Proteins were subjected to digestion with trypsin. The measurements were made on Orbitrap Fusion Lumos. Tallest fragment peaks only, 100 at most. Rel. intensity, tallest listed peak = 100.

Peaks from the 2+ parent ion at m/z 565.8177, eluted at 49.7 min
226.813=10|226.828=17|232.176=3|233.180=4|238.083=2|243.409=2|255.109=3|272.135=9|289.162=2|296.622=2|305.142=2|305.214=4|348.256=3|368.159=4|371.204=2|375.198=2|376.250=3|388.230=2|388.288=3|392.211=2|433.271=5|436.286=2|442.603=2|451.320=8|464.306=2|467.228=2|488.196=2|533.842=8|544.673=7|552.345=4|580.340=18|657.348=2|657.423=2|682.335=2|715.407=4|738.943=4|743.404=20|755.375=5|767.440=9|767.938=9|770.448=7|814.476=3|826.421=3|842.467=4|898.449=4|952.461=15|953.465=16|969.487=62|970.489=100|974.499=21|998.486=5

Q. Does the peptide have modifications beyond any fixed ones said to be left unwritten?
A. Yes. On the peptide: a TMTpro tag on the N-terminus.

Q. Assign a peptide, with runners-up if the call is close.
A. (+304.21)-AGFYVNR - 0.99

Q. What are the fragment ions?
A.
y2-NH3+	272.135
y2+	289.162
whole tag	305.214
a1+	348.256
y3-NH3+	371.204
b1+	376.250
y3+	388.230
b2+	433.271
a3+	552.345
b3+	580.340
a4+	715.407
b4+	743.404
y6+	755.375
a5+	814.476
b5+	842.467

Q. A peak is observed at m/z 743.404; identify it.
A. The peak at m/z 743.404 is b4+: the first 4 residues (AGFY), charge 1+.